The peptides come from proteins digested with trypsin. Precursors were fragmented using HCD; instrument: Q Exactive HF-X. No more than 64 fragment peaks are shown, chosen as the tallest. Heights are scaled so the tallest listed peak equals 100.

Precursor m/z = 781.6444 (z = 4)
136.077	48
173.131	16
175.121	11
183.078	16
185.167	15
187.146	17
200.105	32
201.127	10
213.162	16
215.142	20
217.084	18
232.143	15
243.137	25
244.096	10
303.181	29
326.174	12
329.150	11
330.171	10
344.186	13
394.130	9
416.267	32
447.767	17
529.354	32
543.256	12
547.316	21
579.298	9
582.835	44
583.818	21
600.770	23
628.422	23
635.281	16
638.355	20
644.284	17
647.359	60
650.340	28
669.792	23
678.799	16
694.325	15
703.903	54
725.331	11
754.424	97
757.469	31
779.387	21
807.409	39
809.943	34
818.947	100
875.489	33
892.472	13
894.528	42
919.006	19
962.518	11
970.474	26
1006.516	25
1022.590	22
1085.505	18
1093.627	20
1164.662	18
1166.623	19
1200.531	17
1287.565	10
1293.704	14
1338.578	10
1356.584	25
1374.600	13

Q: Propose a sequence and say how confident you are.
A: AQELHDLYDDSSLETLEAAQHEVIIAGR
Estimated confidence: 99%

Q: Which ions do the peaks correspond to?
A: 818.947 (y_15++), 754.424 (y_14++), 647.359 (y_12++), 703.903 (y_13++), 136.077 (imm. Y), 582.835 (y_11++), 894.528 (y_8), 807.409 (b_7), 809.943 (y_15-H2O++), 875.489 (y_16++), 529.354 (y_5), 416.267 (y_4), 200.105 (b_2), 757.469 (y_7), 303.181 (y_3), 970.474 (b_8), 1356.584 (b_12-H2O), 243.137 (int. EL), 628.422 (y_6), 600.770 (b_10++), 1022.590 (y_9), 547.316 (y_10++), 215.142 (int. TL), 638.355 (y_12-H2O++), 1093.627 (y_10), 919.006 (y_17++), 1164.662 (y_11), 1085.505 (b_9), 447.767 (y_8++), 1200.531 (b_10), 187.146 (int. TL-CO), 644.284 (b_11++), 213.162 (int. VI), 173.131 (int. SL-CO), 678.799 (b_12-H2O++), 635.281 (b_11-H2O++), 183.078 (b_2-NH3), 694.325 (b_6), 232.143 (y_2), 185.167 (int. VI-CO), 1293.704 (y_12), 344.186 (int. LET), 1374.600 (b_12), 326.174 (int. LET-H2O), 543.256 (b_9++), 962.518 (y_18++), 329.150 (b_3), 175.121 (y_1), 1287.565 (b_11), 201.127 (int. SL), 579.298 (b_5), 394.130 (int. YDD)
Another precursor seems to contribute: SELNLNIEPMQFK (2+), giving 217.084 (b_2), 330.171 (b_3), 650.340 (y_5), 779.387 (y_6), 892.472 (y_7), 1006.516 (y_8)